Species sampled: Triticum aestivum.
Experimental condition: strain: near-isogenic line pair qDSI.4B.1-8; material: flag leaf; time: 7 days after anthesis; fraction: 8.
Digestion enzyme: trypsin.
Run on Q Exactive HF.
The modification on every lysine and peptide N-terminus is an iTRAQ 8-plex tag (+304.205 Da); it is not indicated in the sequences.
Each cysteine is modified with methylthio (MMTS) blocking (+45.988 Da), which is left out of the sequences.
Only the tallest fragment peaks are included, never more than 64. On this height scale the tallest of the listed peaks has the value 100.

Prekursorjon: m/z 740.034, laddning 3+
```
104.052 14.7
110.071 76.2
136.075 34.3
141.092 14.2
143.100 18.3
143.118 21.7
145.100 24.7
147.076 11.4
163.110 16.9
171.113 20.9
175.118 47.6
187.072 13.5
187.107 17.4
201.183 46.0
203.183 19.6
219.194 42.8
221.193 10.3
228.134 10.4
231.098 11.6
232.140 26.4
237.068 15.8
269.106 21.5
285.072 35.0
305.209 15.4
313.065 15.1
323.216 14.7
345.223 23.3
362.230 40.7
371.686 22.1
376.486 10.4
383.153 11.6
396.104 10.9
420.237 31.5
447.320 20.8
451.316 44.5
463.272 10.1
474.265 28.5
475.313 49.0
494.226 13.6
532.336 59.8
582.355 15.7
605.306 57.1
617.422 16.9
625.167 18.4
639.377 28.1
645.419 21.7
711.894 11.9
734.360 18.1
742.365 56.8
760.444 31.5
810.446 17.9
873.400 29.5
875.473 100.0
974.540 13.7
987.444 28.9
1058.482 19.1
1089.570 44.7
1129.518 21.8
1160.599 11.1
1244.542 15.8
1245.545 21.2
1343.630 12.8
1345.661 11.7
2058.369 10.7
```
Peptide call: GLGLDDVDAANMHMEIGR (high, 99%)
Molecular formula: C85[13C]7H152N27[15N]O31S2
Calculated mass: 2217.0825 Da
Matched intensity: 64%
Cleavages seen: 17 of 17
Peak labels: imm(M) at 104.052; imm(H) at 110.071; int(LG-CO) at 143.118; int(LG) at 171.113; y1 at 175.118; int(DA) at 187.072; y2 at 232.140; int(MH) at 269.106; tag ion at 305.209; y3 at 345.223; b1 at 362.230; y6++ at 371.686; a2 at 447.320; y4 at 474.265; b2 at 475.313; y8++ at 494.226; b3 at 532.336; y5 at 605.306; a4 at 617.422; b4 at 645.419; parent-NH3+++ at 734.360; y6 at 742.365; b5 at 760.444; y7 at 873.400; b6 at 875.473; b7 at 974.540; y8 at 987.444; y9 at 1058.482; b8 at 1089.570; y10 at 1129.518; b9 at 1160.599; y11 at 1244.542; y11 M+1 at 1245.545; y12 at 1343.630